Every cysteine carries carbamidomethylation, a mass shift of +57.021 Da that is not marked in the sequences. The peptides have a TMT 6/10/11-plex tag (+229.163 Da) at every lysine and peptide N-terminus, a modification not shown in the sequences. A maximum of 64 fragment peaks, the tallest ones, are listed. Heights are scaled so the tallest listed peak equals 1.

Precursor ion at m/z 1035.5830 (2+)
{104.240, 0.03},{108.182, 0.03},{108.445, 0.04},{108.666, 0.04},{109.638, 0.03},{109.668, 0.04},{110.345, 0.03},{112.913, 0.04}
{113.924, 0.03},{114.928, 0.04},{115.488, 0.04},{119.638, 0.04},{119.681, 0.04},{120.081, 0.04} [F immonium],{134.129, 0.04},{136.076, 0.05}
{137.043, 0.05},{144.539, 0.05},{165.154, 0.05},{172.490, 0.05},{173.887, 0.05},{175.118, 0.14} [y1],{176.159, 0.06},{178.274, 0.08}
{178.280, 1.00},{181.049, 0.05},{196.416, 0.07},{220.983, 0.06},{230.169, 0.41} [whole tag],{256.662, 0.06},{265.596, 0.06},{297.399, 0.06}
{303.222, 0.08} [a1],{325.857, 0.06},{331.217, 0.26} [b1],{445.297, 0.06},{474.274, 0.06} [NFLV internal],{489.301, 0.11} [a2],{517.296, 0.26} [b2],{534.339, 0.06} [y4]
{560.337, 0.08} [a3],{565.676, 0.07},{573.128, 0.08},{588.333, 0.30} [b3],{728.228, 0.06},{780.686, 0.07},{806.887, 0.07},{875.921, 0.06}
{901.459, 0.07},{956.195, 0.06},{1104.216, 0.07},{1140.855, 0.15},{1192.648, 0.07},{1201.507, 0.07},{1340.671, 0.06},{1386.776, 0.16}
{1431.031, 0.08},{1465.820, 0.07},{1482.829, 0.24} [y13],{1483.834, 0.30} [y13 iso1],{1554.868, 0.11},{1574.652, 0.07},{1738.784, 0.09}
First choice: TWAPPPSIELTNFLVR
ID confidence: 0.75
Could also be: something else (prob. 0.25)

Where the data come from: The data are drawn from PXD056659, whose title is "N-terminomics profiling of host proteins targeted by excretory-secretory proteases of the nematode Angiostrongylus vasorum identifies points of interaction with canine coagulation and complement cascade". Organisms in this study: Canis lupus familiaris and Angiostrongylus vasorum. Peptides were produced with trypsin as the protease. Instrument: Orbitrap Fusion Lumos; fragmentation: HCD.